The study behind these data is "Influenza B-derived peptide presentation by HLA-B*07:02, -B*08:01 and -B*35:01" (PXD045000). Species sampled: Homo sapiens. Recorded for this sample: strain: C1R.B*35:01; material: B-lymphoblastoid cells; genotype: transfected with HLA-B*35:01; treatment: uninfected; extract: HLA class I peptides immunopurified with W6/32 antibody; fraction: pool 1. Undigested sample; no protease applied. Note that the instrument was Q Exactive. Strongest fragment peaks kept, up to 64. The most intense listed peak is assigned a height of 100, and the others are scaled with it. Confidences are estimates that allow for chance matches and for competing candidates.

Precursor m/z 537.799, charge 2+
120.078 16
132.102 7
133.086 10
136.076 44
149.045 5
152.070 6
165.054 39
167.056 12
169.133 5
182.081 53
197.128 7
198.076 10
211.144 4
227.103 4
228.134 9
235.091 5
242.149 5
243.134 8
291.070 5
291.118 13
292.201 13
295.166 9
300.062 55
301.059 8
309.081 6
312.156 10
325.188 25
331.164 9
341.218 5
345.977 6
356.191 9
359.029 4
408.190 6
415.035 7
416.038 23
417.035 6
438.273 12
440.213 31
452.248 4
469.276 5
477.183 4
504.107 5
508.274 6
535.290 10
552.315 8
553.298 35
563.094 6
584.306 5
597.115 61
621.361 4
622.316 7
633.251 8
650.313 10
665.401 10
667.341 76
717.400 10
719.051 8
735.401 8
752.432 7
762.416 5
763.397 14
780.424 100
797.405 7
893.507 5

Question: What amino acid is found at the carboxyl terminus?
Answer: Tyrosine, Y.

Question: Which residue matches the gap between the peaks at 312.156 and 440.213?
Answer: They sit 128.057 apart, and that matches glutamine (Q) (residue mass 128.059).

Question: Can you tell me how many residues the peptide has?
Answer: It contains 9 residues.

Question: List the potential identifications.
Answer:
#1 DPVQLNLLY (prob. 99%)

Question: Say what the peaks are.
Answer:
182.081: y1
295.166: y2
312.156: b3
440.213: b4
553.298: b5
667.341: b6
780.424: b7
893.507: b8
535.290: b5-H2O
650.313: b6-NH3
762.416: b7-H2O
763.397: b7-NH3
752.432: a7
169.133: int PV-CO
197.128: int PV
228.134: int VQ
242.149: int QL
325.188: int PVQ
341.218: int VQL
356.191: int QLN
438.273: int PVQL
469.276: int QLNL
552.315: int PVQLN
665.401: int PVQLNL
136.076: imm. Y

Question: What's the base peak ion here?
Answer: The peak at m/z 780.424 is the ion b7, which here means the first 7 residues (DPVQLNL), charge 1+.

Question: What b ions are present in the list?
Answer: b3, b4, b5, b6, b7 and b8.

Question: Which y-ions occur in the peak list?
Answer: y1 and y2.